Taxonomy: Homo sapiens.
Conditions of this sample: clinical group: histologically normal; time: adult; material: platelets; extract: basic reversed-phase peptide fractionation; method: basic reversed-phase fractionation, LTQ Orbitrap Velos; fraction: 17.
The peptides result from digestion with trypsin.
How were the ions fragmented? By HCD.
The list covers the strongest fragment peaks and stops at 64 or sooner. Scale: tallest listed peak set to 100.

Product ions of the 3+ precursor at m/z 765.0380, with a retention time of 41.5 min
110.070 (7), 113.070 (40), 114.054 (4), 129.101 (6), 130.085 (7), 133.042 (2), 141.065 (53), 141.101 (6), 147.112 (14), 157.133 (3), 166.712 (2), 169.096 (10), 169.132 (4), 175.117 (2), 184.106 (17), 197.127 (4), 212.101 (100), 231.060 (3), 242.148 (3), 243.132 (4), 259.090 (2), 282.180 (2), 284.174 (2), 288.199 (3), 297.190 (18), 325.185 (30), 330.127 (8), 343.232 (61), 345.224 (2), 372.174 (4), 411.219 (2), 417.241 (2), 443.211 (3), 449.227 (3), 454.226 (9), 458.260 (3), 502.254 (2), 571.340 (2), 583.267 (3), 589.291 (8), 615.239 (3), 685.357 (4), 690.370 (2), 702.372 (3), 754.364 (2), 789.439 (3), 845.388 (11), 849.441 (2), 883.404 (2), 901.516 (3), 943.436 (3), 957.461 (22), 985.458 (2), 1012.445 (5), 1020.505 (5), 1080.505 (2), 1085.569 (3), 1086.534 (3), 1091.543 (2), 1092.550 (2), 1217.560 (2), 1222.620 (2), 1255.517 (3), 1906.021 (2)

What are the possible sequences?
{"(carb)-PAIEEIC(cam)QSHKPC(cam)EIDPVK": "99%"}

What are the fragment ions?
H immonium	110.070
a1	113.070
y1-H2O	129.101
y1-NH3	130.085
C(cam) immonium	133.042
b1	141.065
y1	147.112
int(PV-CO)	169.132
a2	184.106
int(PV)	197.127
b2	212.101
int(IE)	243.132
int(EE)	259.090
a3	297.190
b3	325.185
y3	343.232
int(IEE)	372.174
int(AIEE)	443.211
b4	454.226
y4	458.260
y5	571.340
b5	583.267
int(PC(cam)EID)	615.239
y8	957.461
y10	1222.620

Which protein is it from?
Ras GTPase-activating protein 3 (RASA3, Q14644), residues 398 to 416.

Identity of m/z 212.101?
The peak at m/z 212.101 comes from b2, that is, the first 2 residues (PA), charge 1+.